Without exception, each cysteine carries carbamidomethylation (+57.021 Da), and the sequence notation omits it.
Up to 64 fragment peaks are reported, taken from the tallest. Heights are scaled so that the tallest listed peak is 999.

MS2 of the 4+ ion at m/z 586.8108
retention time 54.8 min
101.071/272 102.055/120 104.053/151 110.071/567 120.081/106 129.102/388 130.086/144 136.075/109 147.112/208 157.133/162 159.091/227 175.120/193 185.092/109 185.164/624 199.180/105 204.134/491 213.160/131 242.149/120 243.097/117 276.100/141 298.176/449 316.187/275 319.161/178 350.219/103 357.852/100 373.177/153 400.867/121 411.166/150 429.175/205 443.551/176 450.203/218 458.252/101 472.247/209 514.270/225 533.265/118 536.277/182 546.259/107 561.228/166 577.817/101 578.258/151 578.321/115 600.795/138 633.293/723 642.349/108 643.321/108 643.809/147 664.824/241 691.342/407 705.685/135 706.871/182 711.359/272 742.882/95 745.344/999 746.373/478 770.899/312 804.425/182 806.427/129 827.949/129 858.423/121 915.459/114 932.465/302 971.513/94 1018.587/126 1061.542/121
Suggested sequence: LVHSRPLSQHQEQILQMN[Deamidated]GK
Est. probability: 0.99
Modifications: deamidation on N18; Monoisotopic mass: 2343.2117 Da; Matched intensity: 47%; Cleavages seen: 13 of 19; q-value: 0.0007; Neutral mass: 2343.214 Da
Fragment annotation:
- 147.112: y1+
- 204.134: y2+
- 319.161: y3+
- 450.203: y4+
- 578.258: y5+
- 691.342: y6+
- 804.425: y7+
- 711.359: y18+++
- 213.160: b2+
- 350.219: b3+
- 1018.587: b9+
- 578.321: b10++
- 642.349: b11++
- 706.871: b12++
- 770.899: b13++
- 514.270: b13+++
- 129.102: y1-H2O+
- 130.086: y1-NH3+
- 561.228: y5-NH3+
- 915.459: y8-NH3+
- 185.164: a2+
- 242.149: internal QI
- 298.176: internal PLS
- 101.071: imm. Q
- 102.055: imm. E
- 104.053: imm. M
- 110.071: imm. H

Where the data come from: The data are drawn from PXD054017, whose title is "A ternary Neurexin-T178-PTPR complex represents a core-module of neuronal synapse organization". The study's record names Mus musculus and Rattus norvegicus. Enzyme used for proteolysis: trypsin. Fragmented using HCD.